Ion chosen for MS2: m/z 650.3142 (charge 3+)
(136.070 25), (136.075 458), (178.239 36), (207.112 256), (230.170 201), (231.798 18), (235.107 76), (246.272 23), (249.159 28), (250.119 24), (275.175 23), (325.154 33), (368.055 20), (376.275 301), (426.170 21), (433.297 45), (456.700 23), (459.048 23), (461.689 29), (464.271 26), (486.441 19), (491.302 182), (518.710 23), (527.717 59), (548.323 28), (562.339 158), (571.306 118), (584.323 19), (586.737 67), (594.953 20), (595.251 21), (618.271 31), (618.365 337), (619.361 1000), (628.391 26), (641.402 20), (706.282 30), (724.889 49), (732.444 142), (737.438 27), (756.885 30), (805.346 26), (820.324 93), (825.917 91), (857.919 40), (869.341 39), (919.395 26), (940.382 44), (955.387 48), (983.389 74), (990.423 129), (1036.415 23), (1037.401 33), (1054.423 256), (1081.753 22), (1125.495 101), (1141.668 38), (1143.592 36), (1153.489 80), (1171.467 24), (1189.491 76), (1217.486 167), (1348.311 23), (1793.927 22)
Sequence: AYSDM[+15.9949]REANYIGADK[+229.1629]
Probability correct: 0.99
Elemental formula: C80[13C]4H130N21[15N]O29S
Calculated monoisotopic mass: 1947.9199 Da
Error: +0.4 ppm
Matched intensity: 71%
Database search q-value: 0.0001
Neutral mass: 1947.921 Da
Order not fixed by the main ion series: A1-Y2, S3-D4, M5-E7
Identified fragments: 136.08 (imm(Y)) | 207.11 (a2) | 230.17 (tag ion) | 235.11 (b2) | 376.28 (y1) | 426.17 (b7-H2O 2+) | 461.69 (b8-H2O 2+) | 491.30 (y2) | 518.71 (b9-H2O 2+) | 527.72 (b9 2+) | 562.34 (y3) | 619.36 (y4) | 724.89 (y11-CH4SO 2+) | 732.44 (y5) | 756.89 (y11 2+) | 805.35 (b7-CH4SO) | 825.92 (y13-CH4SO 2+) | 857.92 (y13 2+) | 869.34 (b7) | 940.38 (b8) | 990.42 (b9-CH4SO) | 1036.42 (b9-H2O) | 1037.40 (b9-NH3) | 1054.42 (b9) | 1153.49 (b10-CH4SO) | 1189.49 (a10) | 1217.49 (b10)

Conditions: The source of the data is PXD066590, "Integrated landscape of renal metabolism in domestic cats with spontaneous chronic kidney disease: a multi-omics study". The sample analysed here came from Felis catus. Conditions of this sample: material: kidney medulla. Proteolysis was carried out with trypsin. Analysis was carried out on Orbitrap Fusion Lumos.